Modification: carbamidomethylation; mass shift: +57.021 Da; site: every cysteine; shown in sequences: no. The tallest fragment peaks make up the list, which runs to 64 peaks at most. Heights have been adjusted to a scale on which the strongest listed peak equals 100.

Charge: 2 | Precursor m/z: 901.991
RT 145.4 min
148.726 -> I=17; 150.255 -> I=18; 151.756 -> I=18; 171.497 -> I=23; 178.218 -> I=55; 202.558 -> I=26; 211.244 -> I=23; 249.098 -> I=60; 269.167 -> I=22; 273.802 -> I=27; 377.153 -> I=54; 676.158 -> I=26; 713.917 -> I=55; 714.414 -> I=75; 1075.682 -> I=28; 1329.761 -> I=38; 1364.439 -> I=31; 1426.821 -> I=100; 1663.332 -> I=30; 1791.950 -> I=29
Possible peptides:
1. (-17.03)-QHQPPTLDLLFELLR (uncertain)
Peak annotations:
1329.761: y11
1426.821: y12 +P
713.917: y12²⁺
249.098: b2 +(-17.03)-QH
377.153: b3 +Q
714.414: y12²⁺ M+1

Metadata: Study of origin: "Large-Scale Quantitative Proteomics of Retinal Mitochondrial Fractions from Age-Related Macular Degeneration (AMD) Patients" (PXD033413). Taxonomy: Homo sapiens. The sample: material: retinal pigment epithelium, organelle-enriched fraction; clinical group: no AMD (Minnesota Grading System stage 1). For digestion, trypsin was used. Measured on Orbitrap Fusion Lumos.